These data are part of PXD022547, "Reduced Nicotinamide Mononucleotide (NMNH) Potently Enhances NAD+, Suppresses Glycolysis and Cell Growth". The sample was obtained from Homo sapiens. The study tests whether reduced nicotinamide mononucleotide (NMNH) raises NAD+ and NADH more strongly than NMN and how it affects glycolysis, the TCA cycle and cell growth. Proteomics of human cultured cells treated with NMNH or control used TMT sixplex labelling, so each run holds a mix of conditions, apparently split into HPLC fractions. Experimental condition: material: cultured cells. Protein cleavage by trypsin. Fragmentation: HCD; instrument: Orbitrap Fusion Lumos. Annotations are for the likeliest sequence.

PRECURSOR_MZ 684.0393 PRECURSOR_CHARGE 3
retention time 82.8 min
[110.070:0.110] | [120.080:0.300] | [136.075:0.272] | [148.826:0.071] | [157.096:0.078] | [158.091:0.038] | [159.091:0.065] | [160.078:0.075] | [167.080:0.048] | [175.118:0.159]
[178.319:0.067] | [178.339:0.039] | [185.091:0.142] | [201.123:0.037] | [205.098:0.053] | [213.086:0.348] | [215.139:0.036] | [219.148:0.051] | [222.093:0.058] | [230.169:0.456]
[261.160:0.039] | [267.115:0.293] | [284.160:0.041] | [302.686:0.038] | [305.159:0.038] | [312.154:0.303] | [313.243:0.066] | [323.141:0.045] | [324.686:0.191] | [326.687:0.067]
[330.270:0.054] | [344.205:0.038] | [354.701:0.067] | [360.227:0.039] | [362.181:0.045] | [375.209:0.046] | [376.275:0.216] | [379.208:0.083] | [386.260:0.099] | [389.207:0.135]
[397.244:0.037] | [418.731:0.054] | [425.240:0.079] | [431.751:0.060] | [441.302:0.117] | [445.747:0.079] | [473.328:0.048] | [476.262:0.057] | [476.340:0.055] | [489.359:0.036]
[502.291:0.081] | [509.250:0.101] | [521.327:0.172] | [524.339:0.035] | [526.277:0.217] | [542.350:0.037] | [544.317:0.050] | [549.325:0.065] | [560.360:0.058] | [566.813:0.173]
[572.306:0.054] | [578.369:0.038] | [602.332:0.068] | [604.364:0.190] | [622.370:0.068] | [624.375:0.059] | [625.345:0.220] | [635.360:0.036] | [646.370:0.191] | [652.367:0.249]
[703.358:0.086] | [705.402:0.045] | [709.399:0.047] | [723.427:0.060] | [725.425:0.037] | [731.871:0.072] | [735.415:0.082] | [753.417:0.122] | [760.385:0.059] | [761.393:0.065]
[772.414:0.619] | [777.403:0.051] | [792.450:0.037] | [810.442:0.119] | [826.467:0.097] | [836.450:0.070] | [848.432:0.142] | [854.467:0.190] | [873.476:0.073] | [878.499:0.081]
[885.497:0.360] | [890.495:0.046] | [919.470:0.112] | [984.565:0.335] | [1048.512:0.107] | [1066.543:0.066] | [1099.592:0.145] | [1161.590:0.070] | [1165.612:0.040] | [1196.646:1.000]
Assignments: y1 +R = 175.118; y3 +GF = 379.208; y4 +F = 526.277; y5 +V = 625.345; y6 +F = 772.414; y7 +I = 885.497; y8 +V = 984.565; y9 +D = 1099.592; y10 +P = 1196.646; y13++ +K[TMT6plex]TT = 878.499; b3 +MYK[TMT6plex] = 652.367; b3++ = 326.687; b4 +T = 753.417; b5 +T = 854.467; b6++ +P = 476.262; b7 +D = 1066.543; b8 +V = 1165.612; b12++ = 836.450; y1-NH3 = 158.091; y2-NH3 = 305.159; y3-NH3 = 362.181; y4-NH3 = 509.250; b5-H2O++ = 418.731; a2 = 267.115; a3 = 624.375; a4 = 725.425; a5 = 826.467; int PD-CO = 185.091; int FG = 205.098; int PD = 213.086; int IF = 261.160; int PDV = 312.154; int VIF = 360.227; int PDVI = 425.240; int YK[TMT6plex] = 521.327; int K[TMT6plex]TT-H2O = 542.350; int K[TMT6plex]TT = 560.360; int PDVIF = 572.306; int YK[TMT6plex]TT = 723.427; imm(F) = 120.080; imm(Y) = 136.075; intact tag = 230.169
Proposed sequence: MYK[TMT6plex]TTPDVIFVFGFR [0.99]
Modified residues: a TMT 6/10/11-plex tag on K3; Elemental formula: C96[13C]4H149N20[15N]O23S; Calculated mass: 2049.0960 Da; Precursor error: +0.0 ppm; Explained intensity: 62%; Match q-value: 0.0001; Protein match: Small ribosomal subunit protein eS24 (RPS24, P62847); Species: Homo sapiens; Precursor neutral mass: 2049.096 Da